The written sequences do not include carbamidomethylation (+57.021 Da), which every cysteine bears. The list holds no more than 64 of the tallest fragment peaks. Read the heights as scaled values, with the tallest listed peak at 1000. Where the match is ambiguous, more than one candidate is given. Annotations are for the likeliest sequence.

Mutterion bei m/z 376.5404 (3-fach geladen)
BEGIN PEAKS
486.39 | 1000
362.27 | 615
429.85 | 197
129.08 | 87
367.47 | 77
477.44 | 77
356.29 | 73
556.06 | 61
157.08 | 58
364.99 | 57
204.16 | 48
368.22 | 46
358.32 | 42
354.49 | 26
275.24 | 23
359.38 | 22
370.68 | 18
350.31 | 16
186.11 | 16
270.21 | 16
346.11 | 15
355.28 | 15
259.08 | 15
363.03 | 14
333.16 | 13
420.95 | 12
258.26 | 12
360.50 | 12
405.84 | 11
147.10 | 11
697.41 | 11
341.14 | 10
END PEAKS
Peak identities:
275.24 → y2 +KK
429.85 → y7(2+)
486.39 → y8(2+) +L
157.08 → b1 +[Carbamyl]-I
477.44 → y8-18(2+)
129.08 → a1 or y1-18
Top candidate: [Carbamyl]-ILTHTEDKK
ID confidence: probable
Mods: carbamylation on the N-terminus | Calculated monoisotopic mass: 1126.5982 Da | Share of listed intensity explained: 53% | Bond coverage: 3 of 8 | Protein: ATP-dependent Clp protease proteolytic subunit (clpP, P80244)

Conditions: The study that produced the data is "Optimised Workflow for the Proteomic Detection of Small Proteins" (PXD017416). The material is from Bacillus subtilis subsp. subtilis str. 168. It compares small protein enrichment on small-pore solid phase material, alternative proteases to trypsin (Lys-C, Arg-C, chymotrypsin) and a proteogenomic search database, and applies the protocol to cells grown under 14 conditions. Digestion of the proteins employed trypsin. The fragments were produced by CID. Fragment masses are of low resolution, good to about 0.5 m/z.